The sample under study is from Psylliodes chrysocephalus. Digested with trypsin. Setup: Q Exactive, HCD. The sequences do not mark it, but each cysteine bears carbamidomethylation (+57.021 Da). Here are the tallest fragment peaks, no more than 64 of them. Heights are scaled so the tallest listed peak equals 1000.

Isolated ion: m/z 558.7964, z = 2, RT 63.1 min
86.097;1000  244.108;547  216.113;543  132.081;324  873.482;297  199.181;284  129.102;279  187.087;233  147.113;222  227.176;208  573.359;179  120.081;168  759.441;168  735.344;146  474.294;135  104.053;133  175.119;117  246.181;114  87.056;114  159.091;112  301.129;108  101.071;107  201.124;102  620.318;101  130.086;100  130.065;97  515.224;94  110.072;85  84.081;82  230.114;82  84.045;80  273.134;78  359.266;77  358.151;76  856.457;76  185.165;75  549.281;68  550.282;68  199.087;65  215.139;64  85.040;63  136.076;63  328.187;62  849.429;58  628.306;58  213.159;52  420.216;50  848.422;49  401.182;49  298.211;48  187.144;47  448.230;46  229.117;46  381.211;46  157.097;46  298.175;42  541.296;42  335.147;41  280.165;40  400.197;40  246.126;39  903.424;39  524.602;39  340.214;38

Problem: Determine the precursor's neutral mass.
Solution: The value is 1115.578 Da, the product of (m/z − 1.00728) and 2.

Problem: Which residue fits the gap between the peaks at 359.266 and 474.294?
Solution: The spacing of 115.028 matches aspartate (D), whose residue mass is 115.027.

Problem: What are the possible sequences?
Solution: GWNWVDIVK (very strong)

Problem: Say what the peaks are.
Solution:
mz,ion
84.081,imm(K-NH3)
86.097,imm(L/I)
87.056,imm(N)
129.102,y1-H2O+
130.086,y1-NH3+
147.113,y1+
159.091,imm(W)
185.165,internal IV-CO
201.124,internal DI-CO
213.159,internal IV
216.113,a2+
229.117,internal DI
244.108,b2+
246.181,y2+
273.134,internal WN-CO
301.129,internal WN
328.187,internal VDI
358.151,b3+
359.266,y3+
400.197,internal NWV
401.182,internal WVD
474.294,y4+
515.224,internal NWVD
550.282,precursor-NH3++
573.359,y5+
759.441,y6+
856.457,y7-NH3+
873.482,y7+
Apparently also in the isolation window: IIAPSLTQIDATLCR (3+), giving y1+ 175.119, b2+ 227.176, b3+ 298.211, y2+ 335.147, y3+ 448.230, y4+ 549.281, y5+ 620.318, y6+ 735.344